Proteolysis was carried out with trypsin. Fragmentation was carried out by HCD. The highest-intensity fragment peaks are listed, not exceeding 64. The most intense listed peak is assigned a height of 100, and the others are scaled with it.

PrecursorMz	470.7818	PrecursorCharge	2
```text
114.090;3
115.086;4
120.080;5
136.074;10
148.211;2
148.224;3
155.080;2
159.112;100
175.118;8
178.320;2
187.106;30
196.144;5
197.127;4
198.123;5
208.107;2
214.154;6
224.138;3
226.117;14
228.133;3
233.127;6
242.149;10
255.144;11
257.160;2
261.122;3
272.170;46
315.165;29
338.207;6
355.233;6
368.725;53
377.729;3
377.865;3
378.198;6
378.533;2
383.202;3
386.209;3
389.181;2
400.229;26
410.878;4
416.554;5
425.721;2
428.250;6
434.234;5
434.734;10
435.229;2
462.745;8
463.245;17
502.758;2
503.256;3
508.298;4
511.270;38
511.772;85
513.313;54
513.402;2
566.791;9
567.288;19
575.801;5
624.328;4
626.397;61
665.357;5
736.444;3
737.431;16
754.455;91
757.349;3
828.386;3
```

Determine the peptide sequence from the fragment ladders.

Charge 2+ and m/z 470.7818 put the neutral mass of the precursor at 939.549 Da.

y series from the C-terminal end, starting value H2O + H+ (19.018):
y1 175.118: +156.100 = R
y2 272.170: +97.052 = P
y3 400.229: +128.059 = Q
y4 513.313: +113.084 = L/I
y5 626.397: +113.084 = L/I
y6 754.455: +128.058 = Q
From the last y ion to the whole peptide (MH+): 186.10 = maybe S + V; order not shown

b series, N-terminal end first, starting from the mass of a proton (1.007):
b? 187.106: +186.099 = maybe W, or S + V; order not shown
b? 315.165: +128.059 = Q
b? 428.250: +113.085 = L/I

These steps get as far as [186.099 Da]QLLQPR, leaving the gaps open. L is written for L/I.

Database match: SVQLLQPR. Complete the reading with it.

The gap of 186.099 is SV, calculated 186.100.
Its calculated mass is 939.550 Da, and the precursor gives 939.549.

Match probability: 0.99
Annotated peaks:
- 159.112: a2
- 175.118: y1
- 187.106: b2
- 198.123: internal QP-CO
- 214.154: internal QL-CO
- 226.117: internal QP
- 228.133: internal VQ
- 242.149: internal QL
- 255.144: y2-NH3
- 257.160: y4++
- 272.170: y2
- 315.165: b3
- 355.233: internal QLL
- 377.729: y6++
- 383.202: y3-NH3
- 400.229: y3
- 428.250: b4
- 513.313: y4
- 626.397: y5
- 737.431: y6-NH3
- 754.455: y6